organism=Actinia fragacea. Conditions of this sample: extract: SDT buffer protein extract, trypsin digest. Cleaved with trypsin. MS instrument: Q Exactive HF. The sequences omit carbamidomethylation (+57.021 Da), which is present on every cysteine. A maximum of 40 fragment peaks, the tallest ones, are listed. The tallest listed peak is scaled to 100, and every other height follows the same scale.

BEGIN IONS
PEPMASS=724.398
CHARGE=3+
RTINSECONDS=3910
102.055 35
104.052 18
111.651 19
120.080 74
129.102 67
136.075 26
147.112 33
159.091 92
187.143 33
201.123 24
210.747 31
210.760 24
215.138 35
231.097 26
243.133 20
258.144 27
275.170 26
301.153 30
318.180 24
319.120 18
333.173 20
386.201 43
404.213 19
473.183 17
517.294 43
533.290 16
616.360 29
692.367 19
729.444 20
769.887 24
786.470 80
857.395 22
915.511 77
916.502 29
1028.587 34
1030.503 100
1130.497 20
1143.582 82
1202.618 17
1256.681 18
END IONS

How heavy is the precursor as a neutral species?
2170.172 Da, from (m/z − 1.00728) × 3.

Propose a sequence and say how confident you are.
{"KLGGTVEDTELIEGLVLEQK": "very high, 99%"}

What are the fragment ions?
147.112: y1
275.170: y2
404.213: y3
517.294: y4
616.360: y5
729.444: y6
786.470: y7
915.511: y8
1028.587: y9
1030.503: b10
1143.582: b11
1256.681: b12
129.102: y1-H2O
258.144: y2-NH3
386.201: y3-H2O
769.887: b15-NH3++
201.123: int TV
215.138: int EL-CO
231.097: int TE
243.133: int EL
102.055: E immonium

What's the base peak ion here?
m/z 1030.503 corresponds to b10, i.e. the first 10 residues (KLGGTVEDTE), charge 1+.

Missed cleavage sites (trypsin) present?
The count is 1, after K1.

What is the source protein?
T-complex protein 1 subunit delta (LOC116287567, A0A6P8HBP9, Actinia tenebrosa), residues 210 to 229.

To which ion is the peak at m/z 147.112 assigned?
m/z 147.112 is due to y1, that is, the last residue (K), charge 1+.